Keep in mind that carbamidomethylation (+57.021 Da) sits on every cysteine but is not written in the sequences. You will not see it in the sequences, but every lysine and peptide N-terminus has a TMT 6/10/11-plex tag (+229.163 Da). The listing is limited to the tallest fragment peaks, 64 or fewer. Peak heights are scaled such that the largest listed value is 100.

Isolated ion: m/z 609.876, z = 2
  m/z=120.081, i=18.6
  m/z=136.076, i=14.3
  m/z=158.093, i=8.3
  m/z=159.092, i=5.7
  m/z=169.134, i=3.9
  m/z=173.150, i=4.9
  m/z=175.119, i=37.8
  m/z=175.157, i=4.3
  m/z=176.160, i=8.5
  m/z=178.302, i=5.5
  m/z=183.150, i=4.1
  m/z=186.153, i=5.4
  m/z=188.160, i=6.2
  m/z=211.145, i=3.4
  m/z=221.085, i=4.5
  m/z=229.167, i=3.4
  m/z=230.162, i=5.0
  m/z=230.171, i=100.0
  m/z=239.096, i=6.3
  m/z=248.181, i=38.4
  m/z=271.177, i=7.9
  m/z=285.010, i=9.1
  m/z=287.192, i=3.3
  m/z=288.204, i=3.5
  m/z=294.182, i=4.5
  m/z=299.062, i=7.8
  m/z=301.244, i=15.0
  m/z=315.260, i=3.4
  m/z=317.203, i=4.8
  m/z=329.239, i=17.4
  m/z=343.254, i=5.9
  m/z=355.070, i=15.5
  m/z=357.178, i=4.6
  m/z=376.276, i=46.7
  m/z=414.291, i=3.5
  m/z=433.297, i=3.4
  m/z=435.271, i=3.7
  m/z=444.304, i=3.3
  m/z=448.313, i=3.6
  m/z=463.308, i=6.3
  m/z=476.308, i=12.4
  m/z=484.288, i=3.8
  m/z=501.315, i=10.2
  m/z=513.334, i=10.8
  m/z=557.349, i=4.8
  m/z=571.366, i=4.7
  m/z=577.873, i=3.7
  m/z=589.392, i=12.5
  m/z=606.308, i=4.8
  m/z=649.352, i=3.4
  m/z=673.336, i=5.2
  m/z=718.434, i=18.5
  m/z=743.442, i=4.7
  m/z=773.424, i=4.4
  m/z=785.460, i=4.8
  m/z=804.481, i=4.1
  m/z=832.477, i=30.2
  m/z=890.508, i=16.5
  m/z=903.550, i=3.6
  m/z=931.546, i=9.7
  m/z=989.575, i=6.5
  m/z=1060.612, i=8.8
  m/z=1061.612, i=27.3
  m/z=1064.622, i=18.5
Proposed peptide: VFLENVIR (near certain)
Calculated monoisotopic mass: 1217.7335 Da
Matched intensity: 49%
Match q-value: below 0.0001
Precursor neutral mass: 1217.737 Da
Residues whose order the peaks leave open: none
Fragment matches: imm. F = 120.081 | y1-NH3 = 158.093 | y1 = 175.119 | whole tag = 230.171 | y2-NH3 = 271.177 | y2 = 288.204 | a1 = 301.244 | b1 = 329.239 | int LEN = 357.178 | a2 = 448.313 | b2 = 476.308 | y4-NH3 = 484.288 | y4 = 501.315 | b3 = 589.392 | b4 = 718.434 | y6 = 743.442 | a5 = 804.481 | b5 = 832.477 | y7 = 890.508 | a6 = 903.550 | b6 = 931.546

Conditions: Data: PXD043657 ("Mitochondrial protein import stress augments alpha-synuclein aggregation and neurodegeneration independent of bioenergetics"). Species: Mus musculus. Conditions of this sample: material: spinal cord, Triton X-100 insoluble fraction; extract: 0.5% Triton X-100 insoluble fraction. Digestion of the proteins employed trypsin. Measured on Orbitrap Fusion Lumos.